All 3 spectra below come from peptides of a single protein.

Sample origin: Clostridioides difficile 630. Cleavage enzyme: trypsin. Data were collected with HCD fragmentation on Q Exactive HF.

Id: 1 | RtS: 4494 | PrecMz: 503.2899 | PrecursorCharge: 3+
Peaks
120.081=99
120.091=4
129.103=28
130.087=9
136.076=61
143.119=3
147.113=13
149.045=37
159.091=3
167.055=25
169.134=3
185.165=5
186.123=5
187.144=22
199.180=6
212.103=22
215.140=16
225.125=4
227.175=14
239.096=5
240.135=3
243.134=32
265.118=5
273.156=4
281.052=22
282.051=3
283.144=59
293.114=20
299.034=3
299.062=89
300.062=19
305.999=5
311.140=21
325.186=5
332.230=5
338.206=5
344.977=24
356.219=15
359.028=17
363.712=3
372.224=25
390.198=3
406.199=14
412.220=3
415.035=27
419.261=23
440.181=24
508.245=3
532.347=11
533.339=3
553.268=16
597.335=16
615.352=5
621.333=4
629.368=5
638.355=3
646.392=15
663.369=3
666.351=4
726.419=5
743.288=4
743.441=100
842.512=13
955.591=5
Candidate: FYELLVPNLSGKK
Confidence: 0.99
Could also be: -
Assignments: 120.08 (immonium F); 129.10 (y1-H2O); 130.09 (y1-NH3); 136.08 (immonium Y); 147.11 (y1); 186.12 (GK internal); 199.18 (LL-CO internal); 212.10 (PN internal); 215.14 (EL-CO internal); 225.13 (EL-H2O internal); 227.18 (LL internal); 243.13 (EL internal); 265.12 (YE-CO internal); 273.16 (SGK internal); 283.14 (a2); 293.11 (YE internal); 311.14 (b2); 325.19 (PNL internal); 332.23 (y3); 338.21 (ELL-H2O internal); 356.22 (ELL internal); 363.71 (y7-NH3++); 372.22 (y7++); 406.20 (YEL internal); 412.22 (PNLS internal); 419.26 (y4); 440.18 (b3); 532.35 (y5); 553.27 (b4); 597.34 (PNLSGK internal); 629.37 (y6-NH3); 638.36 (a5); 646.39 (y6); 666.35 (b5); 726.42 (y7-NH3); 743.44 (y7); 842.51 (y8); 955.59 (y9)

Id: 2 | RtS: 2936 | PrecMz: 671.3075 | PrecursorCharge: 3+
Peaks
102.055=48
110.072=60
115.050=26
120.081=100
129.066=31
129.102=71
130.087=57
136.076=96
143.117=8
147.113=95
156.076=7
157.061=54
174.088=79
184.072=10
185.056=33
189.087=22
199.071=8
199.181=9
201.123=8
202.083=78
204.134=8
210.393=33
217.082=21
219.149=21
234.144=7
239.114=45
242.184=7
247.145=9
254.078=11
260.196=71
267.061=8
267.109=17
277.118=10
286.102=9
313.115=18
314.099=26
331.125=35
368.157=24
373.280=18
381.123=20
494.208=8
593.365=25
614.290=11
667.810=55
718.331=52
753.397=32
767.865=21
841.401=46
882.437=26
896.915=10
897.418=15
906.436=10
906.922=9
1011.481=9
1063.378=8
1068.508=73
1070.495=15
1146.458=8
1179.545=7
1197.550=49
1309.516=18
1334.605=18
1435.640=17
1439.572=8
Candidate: NSEFVTHEGEEC[Carbamidomethyl]GYIIK
Confidence: 0.99
Could also be: -
Assignments: 102.06 (immonium E); 110.07 (immonium H); 120.08 (immonium F); 129.10 (y1-H2O); 130.09 (y1-NH3); 136.08 (immonium Y); 147.11 (y1); 174.09 (a2); 184.07 (b2-H2O); 185.06 (b2-NH3); 189.09 (SE-CO internal); 199.07 (SE-H2O internal); 201.12 (VT internal); 202.08 (b2); 217.08 (SE internal); 219.15 (FV-CO internal); 239.11 (TH internal); 247.15 (FV internal); 260.20 (y2); 267.11 (HE internal); 277.12 (EF internal); 313.12 (b3-H2O); 314.10 (b3-NH3); 331.13 (b3); 368.16 (THE internal); 373.28 (y3); 381.12 (C[Carbamidomethyl]GY internal); 494.21 (C[Carbamidomethyl]GYI internal); 593.37 (y5); 667.81 (y11++); 718.33 (y12++); 753.40 (y6); 767.87 (y13++); 841.40 (y14++); 882.44 (y7); 896.92 (y15-H2O++); 897.42 (y15-NH3++); 1011.48 (y8); 1068.51 (y9); 1179.55 (y10-H2O); 1197.55 (y10); 1334.61 (y11); 1435.64 (y12)

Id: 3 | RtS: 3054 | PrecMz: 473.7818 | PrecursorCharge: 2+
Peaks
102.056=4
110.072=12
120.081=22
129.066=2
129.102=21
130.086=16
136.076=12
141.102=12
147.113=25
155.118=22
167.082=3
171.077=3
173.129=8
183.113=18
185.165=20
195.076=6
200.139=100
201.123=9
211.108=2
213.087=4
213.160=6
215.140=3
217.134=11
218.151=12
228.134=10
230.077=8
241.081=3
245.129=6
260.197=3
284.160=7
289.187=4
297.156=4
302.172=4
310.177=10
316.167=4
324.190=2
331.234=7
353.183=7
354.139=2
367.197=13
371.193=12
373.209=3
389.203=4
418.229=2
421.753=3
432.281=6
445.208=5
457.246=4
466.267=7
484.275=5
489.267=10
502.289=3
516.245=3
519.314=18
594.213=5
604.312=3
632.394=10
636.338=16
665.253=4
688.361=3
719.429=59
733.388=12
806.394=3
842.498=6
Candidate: NISISTLAK
Confidence: 0.99
Could also be: -
Assignments: 129.10 (y1-H2O); 130.09 (y1-NH3); 147.11 (y1); 200.14 (a2); 201.12 (y2-NH3); 211.11 (b2-NH3); 215.14 (TL internal); 218.15 (y2); 228.13 (b2); 284.16 (IST-H2O internal); 297.16 (b3-H2O); 302.17 (IST internal); 331.23 (y3); 373.21 (STLA internal); 389.20 (SIST internal); 432.28 (y4); 502.29 (y5-NH3); 519.31 (y5); 632.39 (y6); 719.43 (y7)

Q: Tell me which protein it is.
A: Transcriptional regulator, RmlC-type (CD630_16440, Q186J9).

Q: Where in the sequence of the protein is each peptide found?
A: NISISTLAK (20-28), FYELLVPNLSGKK (95-107), NSEFVTHEGEECGYIIK (122-138).

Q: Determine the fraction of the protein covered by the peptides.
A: Out of 187 residues, 39; that is 21%.